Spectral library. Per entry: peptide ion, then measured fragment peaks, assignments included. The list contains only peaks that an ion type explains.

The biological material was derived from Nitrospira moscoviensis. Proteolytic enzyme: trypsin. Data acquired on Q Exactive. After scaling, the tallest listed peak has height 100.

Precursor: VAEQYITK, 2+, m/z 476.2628
72.0817	100	imm. V
74.0610	2	imm. T
84.0451	4	imm. E-H2O
84.0816	11	imm. K-NH3
86.0972	17	imm. L/I
101.0716	5	imm. Q
102.0556	4	imm. E
129.1027	14	y1-H2O
130.0867	5	y1-NH3
136.0760	12	imm. Y
143.1182	33	a2
147.1131	8	y1
171.1132	18	b2
173.0926	3	int AE-CO
201.0880	4	int AE
215.1390	2	int IT
230.1504	2	y2-H2O
240.0983	5	int EQ-H2O
248.1612	12	y2
258.1090	6	int EQ
264.1351	1	int QY-CO
292.1301	3	int QY
329.1460	8	int AEQ
361.2442	7	y3
378.2030	1	int YIT
403.1611	5	int EQY-H2O
405.2139	1	int QYI
421.1727	4	int EQY
492.2106	5	int AEQY
524.3099	5	y4
635.3440	3	y5-NH3
652.3720	2	y5
763.4050	2	y6-H2O
781.4087	5	y6
852.4456	5	y7
Probability correct: 99%

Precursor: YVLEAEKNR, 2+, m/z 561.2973
84.0448	3	imm. E-H2O
84.0811	10	imm. K-NH3
86.0966	75	imm. L/I
112.0865	4	imm. R-NH3
136.0751	100	imm. Y
158.0931	2	y1-NH3
175.1181	17	y1
215.1384	7	int LE-CO
235.1430	83	a2
243.1340	5	int LE
263.1376	31	b2
289.1606	4	y2
309.1700	5	y5++
364.6870	3	y6-H2O++
373.6927	4	y6++
376.2235	2	b3
417.2543	10	y3
430.2337	13	y7++
471.2564	3	y8-NH3++
546.2960	6	y4
617.3332	27	y5
728.3629	3	y6-H2O
729.3533	3	y6-NH3
746.3733	27	y6
842.4265	7	y7-NH3
859.4573	49	y7
958.5200	3	y8
Probability correct: 99%